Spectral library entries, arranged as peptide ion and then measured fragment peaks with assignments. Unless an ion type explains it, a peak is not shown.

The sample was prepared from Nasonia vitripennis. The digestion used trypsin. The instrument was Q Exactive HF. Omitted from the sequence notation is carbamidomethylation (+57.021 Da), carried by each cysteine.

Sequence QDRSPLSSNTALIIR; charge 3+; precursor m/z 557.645
175.119 38 y1
199.180 45 LI-CO internal
201.124 19 LS internal
227.175 18 LI internal
284.129 8 b5-NH3(2+)
288.203 29 y2
292.641 31 b5(2+)
349.182 8 b6(2+)
383.692 13 b7-H2O(2+)
384.189 10 b7-NH3(2+)
391.744 11 y7-H2O(2+)
401.286 50 y3
470.196 28 b4-NH3
484.227 10 b9-H2O(2+)
487.224 18 b4
514.370 100 y4
534.754 17 b10-H2O(2+)
535.247 12 b10-NH3(2+)
543.760 10 b10(2+)
585.408 84 y5
680.337 17 b6-NH3
686.456 44 y6
697.361 44 b6
766.388 15 b7-H2O
767.370 10 b7-NH3
783.479 15 y7-NH3
784.389 26 b7
800.500 31 y7
853.409 11 b8-H2O
870.505 17 y8-NH3
871.416 20 b8
956.551 8 y9-H2O
957.539 21 y9-NH3
974.563 27 y9
985.469 15 b9
Estimated probability: 0.99